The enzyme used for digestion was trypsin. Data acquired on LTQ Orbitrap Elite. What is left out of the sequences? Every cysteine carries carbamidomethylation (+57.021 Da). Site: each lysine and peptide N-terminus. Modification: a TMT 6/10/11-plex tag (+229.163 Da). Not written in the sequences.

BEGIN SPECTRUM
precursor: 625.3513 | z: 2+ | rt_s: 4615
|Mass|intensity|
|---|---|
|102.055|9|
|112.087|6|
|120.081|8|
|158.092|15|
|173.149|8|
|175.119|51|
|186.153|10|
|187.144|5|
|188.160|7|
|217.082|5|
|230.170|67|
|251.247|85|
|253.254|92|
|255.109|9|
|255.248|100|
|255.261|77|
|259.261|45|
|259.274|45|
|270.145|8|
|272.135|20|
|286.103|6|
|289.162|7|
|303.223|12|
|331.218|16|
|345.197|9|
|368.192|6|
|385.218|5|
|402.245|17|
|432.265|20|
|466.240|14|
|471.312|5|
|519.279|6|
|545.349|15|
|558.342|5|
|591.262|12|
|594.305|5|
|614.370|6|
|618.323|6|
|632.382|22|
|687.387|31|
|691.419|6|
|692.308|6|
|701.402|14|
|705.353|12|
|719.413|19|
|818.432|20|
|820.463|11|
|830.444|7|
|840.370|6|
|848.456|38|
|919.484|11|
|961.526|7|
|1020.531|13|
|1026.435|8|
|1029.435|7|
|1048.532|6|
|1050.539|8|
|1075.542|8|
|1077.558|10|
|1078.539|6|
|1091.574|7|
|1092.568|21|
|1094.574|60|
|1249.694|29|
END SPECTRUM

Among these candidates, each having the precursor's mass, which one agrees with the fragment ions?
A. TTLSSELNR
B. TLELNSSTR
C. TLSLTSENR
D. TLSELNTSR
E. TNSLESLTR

Option A: TTLSSELNR. Tally of matched b and y ions: 13 for A, 3 for B, 5 for C, 3 for D and 3 for E.

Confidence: secure, 99%
Fragment matches:
mz,ion
102.055,imm(E)
112.087,imm(R-NH3)
158.092,y1-NH3
175.119,y1
230.170,tag ion
272.135,y2-NH3
289.162,y2
303.223,a1
331.218,b1
385.218,y3-NH3
402.245,y3
432.265,b2
545.349,b3
614.370,b4-H2O
618.323,y5
632.382,b4
691.419,a5
701.402,b5-H2O
705.353,y6
719.413,b5
818.432,y7
820.463,a6
830.444,b6-H2O
848.456,b6
919.484,y8
1249.694,prec